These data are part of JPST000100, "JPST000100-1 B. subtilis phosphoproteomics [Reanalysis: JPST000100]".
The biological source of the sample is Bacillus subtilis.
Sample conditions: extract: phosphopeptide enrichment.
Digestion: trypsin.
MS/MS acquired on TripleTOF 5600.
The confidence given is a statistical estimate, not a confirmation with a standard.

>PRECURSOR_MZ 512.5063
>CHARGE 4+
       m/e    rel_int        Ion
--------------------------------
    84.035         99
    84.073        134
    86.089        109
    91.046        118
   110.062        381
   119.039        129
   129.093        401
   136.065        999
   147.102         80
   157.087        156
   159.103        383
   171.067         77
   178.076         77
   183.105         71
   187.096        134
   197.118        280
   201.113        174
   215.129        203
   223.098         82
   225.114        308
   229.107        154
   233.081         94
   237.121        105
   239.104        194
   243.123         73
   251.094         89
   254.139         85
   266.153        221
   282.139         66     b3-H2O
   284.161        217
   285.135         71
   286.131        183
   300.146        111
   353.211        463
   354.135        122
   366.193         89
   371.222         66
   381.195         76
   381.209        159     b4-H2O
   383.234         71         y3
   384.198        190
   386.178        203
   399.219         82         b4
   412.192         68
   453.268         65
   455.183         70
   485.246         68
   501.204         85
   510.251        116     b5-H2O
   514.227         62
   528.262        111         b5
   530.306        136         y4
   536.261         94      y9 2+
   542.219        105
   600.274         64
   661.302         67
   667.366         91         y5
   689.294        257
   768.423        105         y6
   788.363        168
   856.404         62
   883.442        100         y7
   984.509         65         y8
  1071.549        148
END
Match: ELGVEVYSVSTDTHFVHK
Conf.: 90%
Other candidates: none
Chemical formula: C92H139N23O30
Calculated monoisotopic mass: 2046.0058 Da
Mass error: -4.7 ppm
Bond coverage: 9 of 17
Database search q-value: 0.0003
Source protein: Alkyl hydroperoxide reductase C (ahpC, P80239)
Position in protein: 63-80
Protein's organism: Bacillus subtilis
Observed mass: 2045.996 Da
Residues the ladder does not order: E1-V4, V6-V9, V16-K18